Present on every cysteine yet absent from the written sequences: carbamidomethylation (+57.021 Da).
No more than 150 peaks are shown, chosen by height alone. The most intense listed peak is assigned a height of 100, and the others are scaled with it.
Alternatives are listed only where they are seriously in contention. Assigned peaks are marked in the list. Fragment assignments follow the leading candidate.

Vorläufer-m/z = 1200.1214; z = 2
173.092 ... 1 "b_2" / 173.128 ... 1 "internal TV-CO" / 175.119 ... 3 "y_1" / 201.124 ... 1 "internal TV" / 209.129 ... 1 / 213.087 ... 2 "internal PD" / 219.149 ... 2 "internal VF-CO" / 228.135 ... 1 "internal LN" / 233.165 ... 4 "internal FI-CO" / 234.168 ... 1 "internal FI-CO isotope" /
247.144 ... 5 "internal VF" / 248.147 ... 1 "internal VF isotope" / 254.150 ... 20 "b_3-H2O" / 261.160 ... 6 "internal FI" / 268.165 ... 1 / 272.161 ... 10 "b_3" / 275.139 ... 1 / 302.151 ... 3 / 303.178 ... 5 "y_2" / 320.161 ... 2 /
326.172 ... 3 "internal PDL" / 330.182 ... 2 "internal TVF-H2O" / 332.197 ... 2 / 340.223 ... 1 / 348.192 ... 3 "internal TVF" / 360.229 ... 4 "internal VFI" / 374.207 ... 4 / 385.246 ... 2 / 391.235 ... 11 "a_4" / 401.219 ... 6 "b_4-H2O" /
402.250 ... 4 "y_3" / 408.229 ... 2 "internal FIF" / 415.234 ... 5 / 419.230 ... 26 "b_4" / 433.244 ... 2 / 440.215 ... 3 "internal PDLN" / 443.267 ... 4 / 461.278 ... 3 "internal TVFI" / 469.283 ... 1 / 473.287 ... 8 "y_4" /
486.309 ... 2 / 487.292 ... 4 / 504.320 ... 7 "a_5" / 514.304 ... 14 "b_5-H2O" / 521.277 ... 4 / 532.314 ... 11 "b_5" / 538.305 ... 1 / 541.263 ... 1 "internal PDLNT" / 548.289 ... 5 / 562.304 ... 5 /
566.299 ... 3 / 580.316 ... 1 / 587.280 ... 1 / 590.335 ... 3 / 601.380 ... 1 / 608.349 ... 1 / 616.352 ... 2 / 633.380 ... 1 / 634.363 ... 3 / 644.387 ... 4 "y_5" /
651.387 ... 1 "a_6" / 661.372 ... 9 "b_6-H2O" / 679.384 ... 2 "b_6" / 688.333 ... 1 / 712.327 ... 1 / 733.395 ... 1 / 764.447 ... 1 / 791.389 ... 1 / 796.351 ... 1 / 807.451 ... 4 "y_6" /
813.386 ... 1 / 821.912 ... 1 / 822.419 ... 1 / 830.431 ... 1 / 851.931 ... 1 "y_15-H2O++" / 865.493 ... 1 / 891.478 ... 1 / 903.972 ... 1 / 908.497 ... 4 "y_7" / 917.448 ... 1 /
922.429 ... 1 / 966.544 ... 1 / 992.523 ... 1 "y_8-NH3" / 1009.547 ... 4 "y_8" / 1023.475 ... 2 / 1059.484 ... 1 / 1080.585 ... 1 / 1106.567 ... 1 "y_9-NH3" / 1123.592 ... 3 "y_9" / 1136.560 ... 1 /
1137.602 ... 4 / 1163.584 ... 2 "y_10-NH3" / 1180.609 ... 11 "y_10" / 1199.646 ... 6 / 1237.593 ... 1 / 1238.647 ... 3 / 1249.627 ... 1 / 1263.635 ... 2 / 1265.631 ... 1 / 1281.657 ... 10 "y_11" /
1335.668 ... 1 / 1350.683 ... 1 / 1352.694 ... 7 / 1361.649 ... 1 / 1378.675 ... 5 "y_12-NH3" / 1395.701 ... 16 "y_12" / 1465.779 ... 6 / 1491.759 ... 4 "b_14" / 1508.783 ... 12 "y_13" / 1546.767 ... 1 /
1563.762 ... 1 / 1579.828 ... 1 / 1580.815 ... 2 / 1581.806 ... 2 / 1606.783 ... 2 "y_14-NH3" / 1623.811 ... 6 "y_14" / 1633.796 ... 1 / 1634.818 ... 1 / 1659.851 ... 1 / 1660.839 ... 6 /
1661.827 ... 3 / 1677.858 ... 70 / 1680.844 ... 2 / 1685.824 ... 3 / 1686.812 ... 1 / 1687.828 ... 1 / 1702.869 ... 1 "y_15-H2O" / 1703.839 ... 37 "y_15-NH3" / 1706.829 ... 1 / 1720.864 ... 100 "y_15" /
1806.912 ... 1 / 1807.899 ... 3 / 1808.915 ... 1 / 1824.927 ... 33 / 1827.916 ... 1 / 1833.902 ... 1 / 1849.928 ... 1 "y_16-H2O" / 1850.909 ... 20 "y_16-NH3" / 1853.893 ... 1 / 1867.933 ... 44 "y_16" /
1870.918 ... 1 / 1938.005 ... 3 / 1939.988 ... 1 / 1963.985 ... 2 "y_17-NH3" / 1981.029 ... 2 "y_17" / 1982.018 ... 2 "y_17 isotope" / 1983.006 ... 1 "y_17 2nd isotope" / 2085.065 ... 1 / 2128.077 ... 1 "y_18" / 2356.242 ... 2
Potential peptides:
  ATVFIFPDLNTGNTTYK[+43.0058]AVQR - 90%
Modified residues: carbamylation on K17; Elemental formula: C108H167N29O33; Monoisotopic mass: 2398.2281 Da; Precursor error: +0.1 ppm; Share of listed intensity explained: 66%; Neutral mass: 2398.228 Da; Order taken from the database: A1-T2

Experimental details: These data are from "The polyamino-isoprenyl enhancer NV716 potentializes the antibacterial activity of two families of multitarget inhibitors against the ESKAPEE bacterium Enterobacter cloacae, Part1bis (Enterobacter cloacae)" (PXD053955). This sample is of Enterobacter cloacae origin. Recorded for this sample: strain: ATCC 23355; material: cell lysate; extract: streptavidin enrichment of click-labelled proteins. Enzymatic digestion was performed using trypsin. The data come from Q Exactive Plus. Peaks come from MaxQuant's processed lists, in which most multiply charged fragments are given as 1+.